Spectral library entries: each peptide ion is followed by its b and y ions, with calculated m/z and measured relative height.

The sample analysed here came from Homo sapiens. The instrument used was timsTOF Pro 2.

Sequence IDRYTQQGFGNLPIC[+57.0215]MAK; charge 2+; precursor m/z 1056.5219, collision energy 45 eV
- 349.190:16 <y3>
- 385.219:23 <b3>
- 509.221:75 <y4>
- 649.330:34 <b5>
- 719.358:38 <y6>
- 1003.506:19 <y9>
- 1280.602:39 <b11>
- 1393.686:100 <b12>

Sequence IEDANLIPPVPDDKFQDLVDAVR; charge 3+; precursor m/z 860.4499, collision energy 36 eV
- 243.134:11 <b2>
- 345.224:10 <y3>
- 358.161:16 <b3>
- 429.198:14 <b4>
- 460.251:3 <y4>
- 543.241:21 <b5>
- 559.320:3 <y5>
- 595.830:7 <y10++>
- 653.344:8 <y11++>
- 656.325:63 <b6>
- 672.404:14 <y6>
- 710.857:10 <y12++>
- 759.383:19 <y13++>
- 759.396:3 <b14++>
- 769.409:17 <b7>
- 787.431:2 <y7>
- 808.918:6 <y14++>
- 857.444:13 <y15++>
- 896.959:5 <b16++>
- 905.970:100 <y16++>
- 915.489:3 <y8>
- 962.512:22 <y17++>
- 963.515:12 <b9>
- 1011.015:5 <b18++>
- 1019.054:11 <y18++>
- 1062.558:6 <y9>
- 1062.583:1 <b10>
- 1076.076:12 <y19++>
- 1111.594:2 <y20++>
- 1169.108:5 <y21++>
- 1190.653:1 <y10>
- 1305.680:6 <y11>
- 1517.759:9 <y13>
- 1517.785:7 <b14>

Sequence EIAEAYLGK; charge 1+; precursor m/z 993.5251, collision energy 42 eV
- 204.134:27 <y2>
- 317.218:80 <y3>
- 443.214:41 <b4>
- 480.282:52 <y4>
- 514.251:48 <b5>
- 551.319:67 <y5>
- 677.314:53 <b6>
- 680.361:31 <y6>
- 751.398:100 <y7>
- 790.398:28 <b7>
- 847.420:55 <b8>
- 864.483:15 <y8>

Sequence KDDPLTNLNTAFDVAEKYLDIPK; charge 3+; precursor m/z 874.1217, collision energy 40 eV
- 244.166:80 <y2>
- 359.156:71 <b3>
- 456.209:77 <b4>
- 472.277:82 <y4>
- 538.803:74 <y9++>
- 569.293:51 <b5>
- 585.361:41 <y5>
- 670.341:18 <b6>
- 805.427:28 <y14++>
- 862.449:87 <y15++>
- 876.519:39 <y7>
- 1011.511:67 <b9>
- 1018.502:79 <b18++>
- 1026.536:46 <y18++>
- 1076.599:16 <y9>
- 1112.558:33 <b10>
- 1131.604:100 <y20++>
- 1132.558:80 <b20++>
- 1183.595:72 <b11>
- 1445.691:59 <b13>
- 1609.847:51 <y14>